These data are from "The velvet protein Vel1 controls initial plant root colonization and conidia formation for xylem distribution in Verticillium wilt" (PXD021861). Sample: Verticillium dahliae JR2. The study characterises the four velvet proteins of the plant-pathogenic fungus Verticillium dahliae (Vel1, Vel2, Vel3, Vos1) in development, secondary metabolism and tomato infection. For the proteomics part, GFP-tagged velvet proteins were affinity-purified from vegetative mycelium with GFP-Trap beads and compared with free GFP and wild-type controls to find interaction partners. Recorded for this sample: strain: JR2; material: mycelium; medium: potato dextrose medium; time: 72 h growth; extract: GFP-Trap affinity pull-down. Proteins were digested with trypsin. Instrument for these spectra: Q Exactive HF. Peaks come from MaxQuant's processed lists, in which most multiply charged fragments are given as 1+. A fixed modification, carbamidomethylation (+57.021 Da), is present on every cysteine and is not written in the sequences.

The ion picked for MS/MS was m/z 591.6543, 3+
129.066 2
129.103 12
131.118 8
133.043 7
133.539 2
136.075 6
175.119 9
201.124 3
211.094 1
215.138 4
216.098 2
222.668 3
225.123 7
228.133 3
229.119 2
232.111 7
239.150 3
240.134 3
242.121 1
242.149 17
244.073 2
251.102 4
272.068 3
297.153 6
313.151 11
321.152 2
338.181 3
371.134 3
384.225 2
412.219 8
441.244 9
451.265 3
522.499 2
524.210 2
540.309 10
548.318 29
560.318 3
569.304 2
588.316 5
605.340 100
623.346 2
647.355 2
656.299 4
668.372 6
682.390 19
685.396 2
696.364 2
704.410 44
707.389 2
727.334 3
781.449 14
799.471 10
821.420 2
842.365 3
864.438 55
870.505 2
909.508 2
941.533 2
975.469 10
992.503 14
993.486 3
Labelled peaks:
175.119,y1
338.181,y2
451.265,y3
548.318,y4
605.340,y5
704.410,y6
864.438,y7
992.503,y8
242.149,b2
682.390,b7
781.449,b8
909.508,b9
321.152,y2-NH3
588.316,y5-NH3
975.469,y8-NH3
821.420,y15-H2O++
225.123,b2-NH3
129.066,int(GA)
216.098,int(SGA)
228.133,int(VQ)
313.151,int(PSGA)
412.219,int(PSGAV)
441.244,int(QKPS)
133.043,immonium C(cam)
136.075,immonium Y
Best hit: LQKPSGAVQCVGPLYR (0.99)
Mods: only the fixed ones | Precursor error: +0.4 ppm | Intensity explained: 75% | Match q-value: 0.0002 | Protein match: uracil phosphoribosyltransferase (VDGE_30567, A0A2J8DZY6) | Location: 8-23 | Taxon: Verticillium dahliae | Order not shown by the fragments: L1-Q2, K3-A7